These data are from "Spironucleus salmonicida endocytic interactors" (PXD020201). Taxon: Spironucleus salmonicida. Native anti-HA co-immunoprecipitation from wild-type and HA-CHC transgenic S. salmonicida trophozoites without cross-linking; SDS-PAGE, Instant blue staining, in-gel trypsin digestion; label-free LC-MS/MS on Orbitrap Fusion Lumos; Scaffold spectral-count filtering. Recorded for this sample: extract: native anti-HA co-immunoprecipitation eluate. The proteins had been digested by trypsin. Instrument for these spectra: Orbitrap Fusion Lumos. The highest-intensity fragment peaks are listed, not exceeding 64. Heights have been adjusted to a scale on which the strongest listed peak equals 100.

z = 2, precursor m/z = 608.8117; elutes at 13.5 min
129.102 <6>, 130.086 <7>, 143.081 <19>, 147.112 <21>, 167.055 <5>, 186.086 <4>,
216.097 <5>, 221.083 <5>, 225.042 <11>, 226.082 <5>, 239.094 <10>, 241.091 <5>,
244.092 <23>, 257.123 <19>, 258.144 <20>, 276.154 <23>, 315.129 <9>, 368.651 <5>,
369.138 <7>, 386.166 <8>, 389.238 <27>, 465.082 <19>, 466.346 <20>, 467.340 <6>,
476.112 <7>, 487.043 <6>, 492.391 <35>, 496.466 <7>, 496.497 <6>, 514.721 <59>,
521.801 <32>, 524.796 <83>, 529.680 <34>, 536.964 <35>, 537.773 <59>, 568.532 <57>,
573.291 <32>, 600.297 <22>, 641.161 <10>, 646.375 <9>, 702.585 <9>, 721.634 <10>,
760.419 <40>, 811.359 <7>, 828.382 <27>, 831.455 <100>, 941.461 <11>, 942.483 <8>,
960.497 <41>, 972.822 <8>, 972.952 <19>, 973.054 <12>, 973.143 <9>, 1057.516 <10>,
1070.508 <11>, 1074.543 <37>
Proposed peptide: AANEANKELEK
Confidence: very strong, 99%
Mods: none; Elemental formula: C50H85N15O20; Monoisotopic mass: 1215.6095 Da; Share of listed intensity explained: 54%; Bond coverage: 9 of 10; Neutral mass: 1215.609 Da
Assignments:
  147.112 y1
  276.154 y2
  389.238 y3
  646.375 y5
  760.419 y6
  831.455 y7
  960.497 y8
  1074.543 y9
  537.773 y9^2
  573.291 y10^2
  143.081 b2
  257.123 b3
  386.166 b4
  828.382 b8
  941.461 b9
  1070.508 b10
  129.102 y1-H2O
  130.086 y1-NH3
  258.144 y2-H2O
  942.483 y8-H2O
  1057.516 y9-NH3
  369.138 b4-NH3
  811.359 b8-NH3
  600.297 parent-NH3^2
  186.086 internal AN
  216.097 internal NE-CO
  226.082 internal NE-H2O
  244.092 internal NE
  315.129 internal ANE